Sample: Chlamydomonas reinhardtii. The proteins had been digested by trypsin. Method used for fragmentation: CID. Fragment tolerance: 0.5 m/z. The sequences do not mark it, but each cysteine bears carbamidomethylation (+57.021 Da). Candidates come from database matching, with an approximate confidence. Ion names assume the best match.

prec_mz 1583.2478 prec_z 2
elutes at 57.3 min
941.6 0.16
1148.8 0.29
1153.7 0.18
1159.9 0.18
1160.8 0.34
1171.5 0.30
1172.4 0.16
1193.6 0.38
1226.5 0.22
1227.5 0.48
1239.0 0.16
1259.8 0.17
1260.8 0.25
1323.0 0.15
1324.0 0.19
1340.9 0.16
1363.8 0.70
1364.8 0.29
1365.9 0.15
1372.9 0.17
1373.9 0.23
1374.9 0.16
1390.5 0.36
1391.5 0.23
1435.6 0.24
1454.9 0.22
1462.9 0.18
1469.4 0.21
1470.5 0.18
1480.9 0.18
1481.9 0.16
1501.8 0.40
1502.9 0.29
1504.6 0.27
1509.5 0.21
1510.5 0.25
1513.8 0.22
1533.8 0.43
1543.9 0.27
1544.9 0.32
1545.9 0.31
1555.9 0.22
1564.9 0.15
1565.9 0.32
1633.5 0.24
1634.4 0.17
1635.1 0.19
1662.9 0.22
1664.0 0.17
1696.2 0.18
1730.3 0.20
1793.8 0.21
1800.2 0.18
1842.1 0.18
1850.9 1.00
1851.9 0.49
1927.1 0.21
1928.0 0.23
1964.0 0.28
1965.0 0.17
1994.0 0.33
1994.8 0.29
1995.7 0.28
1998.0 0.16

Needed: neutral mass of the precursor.
Multiplying (m/z − 1.00728) by 2 gives a neutral mass of 3164.481 Da.

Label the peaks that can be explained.
941.6 -> y8; 1153.7 -> y21^2+; 1193.6 -> y10; 1340.9 -> y24^2+; 1363.8 -> y12; 1364.8 -> y12 13C; 1390.5 -> y25^2+; 1454.9 -> y26^2+; 1462.9 -> y13; 1533.8 -> y14; 1662.9 -> y15; 1664.0 -> y15 13C; 1793.8 -> y16; 1850.9 -> y17; 1851.9 -> y17 13C; 1964.0 -> y18; 1965.0 -> y18 13C

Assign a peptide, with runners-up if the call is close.
CPEVLFNPNMIGMEAVGIHDTTFNSIMK
Confidence: confident

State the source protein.
Actin (P53498), residues 259 to 286.